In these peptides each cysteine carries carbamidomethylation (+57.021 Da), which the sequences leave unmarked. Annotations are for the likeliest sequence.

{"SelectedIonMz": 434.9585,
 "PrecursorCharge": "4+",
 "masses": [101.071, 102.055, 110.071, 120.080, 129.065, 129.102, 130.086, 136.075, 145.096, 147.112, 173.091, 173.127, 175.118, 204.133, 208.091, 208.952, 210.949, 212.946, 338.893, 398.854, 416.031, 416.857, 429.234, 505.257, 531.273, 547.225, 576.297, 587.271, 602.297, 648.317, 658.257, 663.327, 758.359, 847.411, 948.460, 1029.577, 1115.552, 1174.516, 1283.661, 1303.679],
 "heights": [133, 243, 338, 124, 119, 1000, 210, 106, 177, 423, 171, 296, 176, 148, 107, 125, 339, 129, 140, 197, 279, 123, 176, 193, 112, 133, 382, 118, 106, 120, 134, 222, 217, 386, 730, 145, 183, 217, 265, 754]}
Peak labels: 147.112 = y1; 648.317 = y5; 847.411 = y7; 948.460 = y8; 531.273 = y9++; 129.102 = y1-H2O; 130.086 = y1-NH3; 758.359 = y6-H2O; 208.091 = b3-H2O++; 658.257 = b5-H2O; 102.055 = a1; 547.225 = RM[+15.9949]DQ internal; 101.071 = imm. Q
Call: ERM[+15.9949]DQITAQKEEDK (0.90)
Monoisotopic mass: 1735.8047 Da | Error: +0.1 ppm | Share of listed intensity explained: 41% | Bonds covered: 5 of 13 | Protein match: Synaptopodin-2 (SYNPO2, Q9UMS6) | Location: 500-513 | Organism: Homo sapiens | Measured neutral mass: 1735.805 Da

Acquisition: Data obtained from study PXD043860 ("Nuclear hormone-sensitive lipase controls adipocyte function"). Source species: Homo sapiens. Digested with trypsin. Note that the instrument was Q Exactive. These are deconvoluted peaks, so an ion of higher charge, the precursor included, can appear at its 1+ m/z.